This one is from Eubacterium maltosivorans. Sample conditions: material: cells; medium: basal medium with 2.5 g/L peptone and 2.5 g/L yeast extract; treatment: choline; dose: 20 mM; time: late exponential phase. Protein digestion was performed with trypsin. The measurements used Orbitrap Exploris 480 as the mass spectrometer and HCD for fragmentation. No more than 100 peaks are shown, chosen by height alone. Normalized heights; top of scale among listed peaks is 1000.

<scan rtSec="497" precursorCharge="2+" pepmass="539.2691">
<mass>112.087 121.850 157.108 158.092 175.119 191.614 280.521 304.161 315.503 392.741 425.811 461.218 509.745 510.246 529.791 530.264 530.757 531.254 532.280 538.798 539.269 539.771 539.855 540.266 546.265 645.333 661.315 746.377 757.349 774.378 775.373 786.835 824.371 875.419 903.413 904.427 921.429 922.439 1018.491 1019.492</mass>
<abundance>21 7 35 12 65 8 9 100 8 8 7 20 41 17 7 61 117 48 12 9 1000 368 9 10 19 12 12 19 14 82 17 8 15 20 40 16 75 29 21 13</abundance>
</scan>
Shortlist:
#1 RPYEVEER	99%
Mods: none
Elemental formula: C46H72N14O16
Theoretical neutral mass: 1076.5251 Da
Explained intensity: 91%
Cleavages seen: 7 of 7
Protein: Nitroreductase family protein (CPZ25_002615, A0A4P9C4L3)
Location: 148-155
Protein's organism: Eubacterium maltosivorans
Observed mass: 1076.524 Da
Residues whose order the peaks leave open: none
Fragment ions: R-NH3 immonium = 112.087, y(1)-H2O = 157.108, y(1)-NH3 = 158.092, y(1) = 175.119, y(2) = 304.161, y(7)^2 = 461.218, parent-H2O^2 = 530.264, parent-NH3^2 = 530.757, parent-NH3^2 isotope = 531.254, parent^2 = 539.269, parent^2 isotope = 539.771, b(4) = 546.265, b(5) = 645.333, y(5) = 661.315, a(6) = 746.377, b(6)-NH3 = 757.349, b(6) = 774.378, y(6) = 824.371, a(7) = 875.419, b(7) = 903.413, y(7) = 921.429, y(7) isotope = 922.439